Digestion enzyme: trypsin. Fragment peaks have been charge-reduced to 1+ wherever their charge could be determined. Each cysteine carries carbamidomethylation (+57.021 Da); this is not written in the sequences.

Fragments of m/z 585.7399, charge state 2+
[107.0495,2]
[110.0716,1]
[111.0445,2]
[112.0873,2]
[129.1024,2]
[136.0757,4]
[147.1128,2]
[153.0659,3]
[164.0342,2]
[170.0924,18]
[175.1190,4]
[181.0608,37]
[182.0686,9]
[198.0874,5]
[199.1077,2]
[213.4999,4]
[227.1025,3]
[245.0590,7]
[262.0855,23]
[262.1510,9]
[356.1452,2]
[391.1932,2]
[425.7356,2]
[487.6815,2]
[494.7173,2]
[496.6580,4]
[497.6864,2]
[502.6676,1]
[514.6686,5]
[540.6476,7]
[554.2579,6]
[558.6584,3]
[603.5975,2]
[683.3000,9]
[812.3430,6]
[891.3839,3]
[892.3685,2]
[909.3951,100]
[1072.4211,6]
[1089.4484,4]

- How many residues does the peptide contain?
  The peptide has 9 residues.

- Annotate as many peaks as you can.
    175.1190 y(1) +R
  262.1510 y(2) +S
  391.1932 y(3) +E
  554.2579 y(4) +Y
  683.3000 y(5) +E
  812.3430 y(6) +E
  909.3951 y(7) +P
  262.0855 b(2) +NM[Oxidation]
  891.3839 y(7)-H2O
  892.3685 y(7)-NH3
  198.0874 b(2)-CH4SO
  245.0590 b(2)-NH3
  199.1077 int. PE-CO
  227.1025 int. PE
  356.1452 int. PEE
  112.0873 R-NH3 immonium
  136.0757 Y immonium

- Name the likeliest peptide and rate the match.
  NM[Oxidation]PEEYESR
P(correct): 0.99

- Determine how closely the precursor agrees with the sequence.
  Calc. m/z 585.7402, error -0.6 ppm.

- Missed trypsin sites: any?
  Zero.

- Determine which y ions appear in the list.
  y1, y2, y3, y4, y5, y6 and y7.